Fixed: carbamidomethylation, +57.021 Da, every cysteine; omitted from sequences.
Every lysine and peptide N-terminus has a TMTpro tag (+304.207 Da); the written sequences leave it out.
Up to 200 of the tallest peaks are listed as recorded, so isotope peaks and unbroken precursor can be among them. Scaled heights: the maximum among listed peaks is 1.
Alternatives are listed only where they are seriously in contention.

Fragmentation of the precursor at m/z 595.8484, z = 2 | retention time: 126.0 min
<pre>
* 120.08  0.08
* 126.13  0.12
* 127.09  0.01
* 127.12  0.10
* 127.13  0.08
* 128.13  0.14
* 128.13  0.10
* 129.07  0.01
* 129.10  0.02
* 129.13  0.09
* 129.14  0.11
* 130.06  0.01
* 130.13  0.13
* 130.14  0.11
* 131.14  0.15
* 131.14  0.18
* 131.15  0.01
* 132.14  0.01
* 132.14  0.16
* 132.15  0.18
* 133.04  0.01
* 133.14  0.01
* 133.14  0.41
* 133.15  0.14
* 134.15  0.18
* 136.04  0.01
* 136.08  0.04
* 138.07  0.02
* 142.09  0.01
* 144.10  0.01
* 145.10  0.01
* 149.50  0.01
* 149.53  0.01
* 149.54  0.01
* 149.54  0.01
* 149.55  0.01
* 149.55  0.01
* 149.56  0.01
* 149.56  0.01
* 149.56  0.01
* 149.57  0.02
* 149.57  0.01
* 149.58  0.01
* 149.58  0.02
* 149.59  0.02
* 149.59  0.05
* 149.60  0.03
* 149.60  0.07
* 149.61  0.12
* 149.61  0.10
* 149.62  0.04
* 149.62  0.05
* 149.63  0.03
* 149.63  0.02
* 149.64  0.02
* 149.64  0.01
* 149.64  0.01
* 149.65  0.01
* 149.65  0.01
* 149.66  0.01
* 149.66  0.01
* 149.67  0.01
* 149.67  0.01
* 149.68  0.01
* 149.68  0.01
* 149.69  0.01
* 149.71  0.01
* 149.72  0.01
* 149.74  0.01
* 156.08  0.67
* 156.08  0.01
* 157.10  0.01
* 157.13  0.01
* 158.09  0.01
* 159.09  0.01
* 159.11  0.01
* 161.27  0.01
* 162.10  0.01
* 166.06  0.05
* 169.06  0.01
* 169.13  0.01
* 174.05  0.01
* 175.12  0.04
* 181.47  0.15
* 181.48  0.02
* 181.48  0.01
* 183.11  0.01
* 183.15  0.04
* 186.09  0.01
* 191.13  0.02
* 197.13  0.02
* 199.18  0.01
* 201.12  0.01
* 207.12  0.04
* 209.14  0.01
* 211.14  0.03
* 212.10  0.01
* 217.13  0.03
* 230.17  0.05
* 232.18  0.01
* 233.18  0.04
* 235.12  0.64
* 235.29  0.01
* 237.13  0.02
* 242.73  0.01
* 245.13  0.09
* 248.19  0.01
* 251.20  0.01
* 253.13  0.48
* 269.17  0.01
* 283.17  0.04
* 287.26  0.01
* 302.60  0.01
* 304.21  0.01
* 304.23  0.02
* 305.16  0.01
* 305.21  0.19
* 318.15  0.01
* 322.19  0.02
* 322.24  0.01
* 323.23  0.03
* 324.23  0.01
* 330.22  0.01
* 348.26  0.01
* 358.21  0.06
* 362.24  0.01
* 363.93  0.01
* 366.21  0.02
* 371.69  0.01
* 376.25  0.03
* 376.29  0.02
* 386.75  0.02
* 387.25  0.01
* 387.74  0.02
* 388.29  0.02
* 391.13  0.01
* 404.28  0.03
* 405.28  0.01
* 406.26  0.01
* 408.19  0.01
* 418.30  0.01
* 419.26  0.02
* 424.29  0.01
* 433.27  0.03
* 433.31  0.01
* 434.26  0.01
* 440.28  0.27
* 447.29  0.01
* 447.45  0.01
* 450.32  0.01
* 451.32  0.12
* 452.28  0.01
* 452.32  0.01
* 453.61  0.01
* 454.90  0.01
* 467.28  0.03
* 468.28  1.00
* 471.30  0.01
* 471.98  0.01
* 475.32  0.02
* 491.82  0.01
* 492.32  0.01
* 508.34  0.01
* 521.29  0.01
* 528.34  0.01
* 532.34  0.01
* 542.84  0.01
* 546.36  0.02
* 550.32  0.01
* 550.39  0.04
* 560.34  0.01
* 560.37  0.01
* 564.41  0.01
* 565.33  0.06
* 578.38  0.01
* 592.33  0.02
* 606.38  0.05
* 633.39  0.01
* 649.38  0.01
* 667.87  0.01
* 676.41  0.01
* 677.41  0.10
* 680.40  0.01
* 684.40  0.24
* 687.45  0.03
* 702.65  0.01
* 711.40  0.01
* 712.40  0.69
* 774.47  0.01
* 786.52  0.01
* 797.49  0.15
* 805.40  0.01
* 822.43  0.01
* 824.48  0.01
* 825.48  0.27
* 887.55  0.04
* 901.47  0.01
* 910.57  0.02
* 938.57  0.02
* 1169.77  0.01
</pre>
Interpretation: YPFILPH - strong
Formula: C54[13C]7H88N10[15N]2O12; Precursor mass error: +0.2 ppm; Backbone bonds with an ion: 6 of 6
Assigned peaks:
Imm-F: 120.08
reporter ion: 126.13
reporter ion: 127.12
reporter ion: 127.13
reporter ion: 128.13
reporter ion: 128.13
reporter ion: 129.13
reporter ion: 129.14
reporter ion: 130.13
reporter ion: 130.14
reporter ion: 131.14
reporter ion: 131.14
reporter ion: 131.15
reporter ion: 132.14
reporter ion: 132.14
reporter ion: 132.15
reporter ion: 133.14
reporter ion: 133.14
reporter ion: 133.15
reporter ion: 134.15
Imm-Y: 136.08
y1-H2O: 138.07
y1: 156.08
int. LP-CO: 183.15
int. LP: 211.14
int. PF-CO: 217.13
y2-H2O: 235.12
int. PF: 245.13
y2: 253.13
intact tag: 305.21
int. ILP: 324.23
int. PFI: 358.21
y3: 366.21
a1: 440.28
b1: 468.28
int. PFIL: 471.30
b2: 565.33
a3: 684.40
b3: 712.40
a4: 797.49
b4: 825.48
a5: 910.57
b5: 938.57

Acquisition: Species in the dataset: Homo sapiens and Mus musculus. Recorded for this sample: run type: fraction series; material: hippocampus; tmt channels: wild type and Crbn knockout mice (4 each); fraction: 10. The digesting enzyme was trypsin. Measured on Orbitrap Eclipse (HCD).